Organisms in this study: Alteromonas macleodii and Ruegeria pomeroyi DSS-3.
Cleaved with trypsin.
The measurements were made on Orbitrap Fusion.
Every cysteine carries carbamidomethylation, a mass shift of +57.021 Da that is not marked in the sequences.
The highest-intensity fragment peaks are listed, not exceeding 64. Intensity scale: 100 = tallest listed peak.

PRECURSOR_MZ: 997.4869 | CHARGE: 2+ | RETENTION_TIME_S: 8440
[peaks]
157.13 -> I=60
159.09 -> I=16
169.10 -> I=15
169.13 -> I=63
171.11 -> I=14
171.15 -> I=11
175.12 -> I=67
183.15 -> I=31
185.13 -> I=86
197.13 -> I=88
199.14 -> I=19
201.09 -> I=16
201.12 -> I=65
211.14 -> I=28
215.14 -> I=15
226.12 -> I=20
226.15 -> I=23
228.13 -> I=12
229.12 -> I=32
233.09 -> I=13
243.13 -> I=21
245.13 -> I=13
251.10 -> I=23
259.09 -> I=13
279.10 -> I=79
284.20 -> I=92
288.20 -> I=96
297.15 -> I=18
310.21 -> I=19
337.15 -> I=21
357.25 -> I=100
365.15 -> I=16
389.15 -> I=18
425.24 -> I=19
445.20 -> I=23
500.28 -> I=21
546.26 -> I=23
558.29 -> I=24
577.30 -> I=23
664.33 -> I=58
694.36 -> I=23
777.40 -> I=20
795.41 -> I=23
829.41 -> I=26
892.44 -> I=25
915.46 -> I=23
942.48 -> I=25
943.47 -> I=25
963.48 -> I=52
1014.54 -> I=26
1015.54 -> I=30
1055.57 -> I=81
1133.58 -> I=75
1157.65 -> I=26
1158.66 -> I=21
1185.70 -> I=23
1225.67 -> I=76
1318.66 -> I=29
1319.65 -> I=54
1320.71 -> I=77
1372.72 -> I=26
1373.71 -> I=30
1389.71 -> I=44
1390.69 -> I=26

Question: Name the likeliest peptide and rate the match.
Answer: {"EVFDMFGILFTGHPDLR": "90%"}

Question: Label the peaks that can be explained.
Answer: 288.20 (y(2)), 284.20 (int. GIL), 1055.57 (y(9)), 1225.67 (y(11)), 175.12 (y(1)), 201.12 (a(2)), 229.12 (b(2)), 1372.72 (y(12)), 942.48 (y(8)), 795.41 (y(7)), 694.36 (y(6)), 500.28 (y(4)), 777.40 (y(7)-H2O)

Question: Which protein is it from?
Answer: NADH-quinone oxidoreductase subunit C (nuoC, Q5LPR5, Ruegeria pomeroyi), residues 115 to 131.

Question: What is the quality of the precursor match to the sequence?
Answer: m/z calculated: 997.4957. Resulting error: -8.8 ppm.

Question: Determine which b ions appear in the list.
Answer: b2.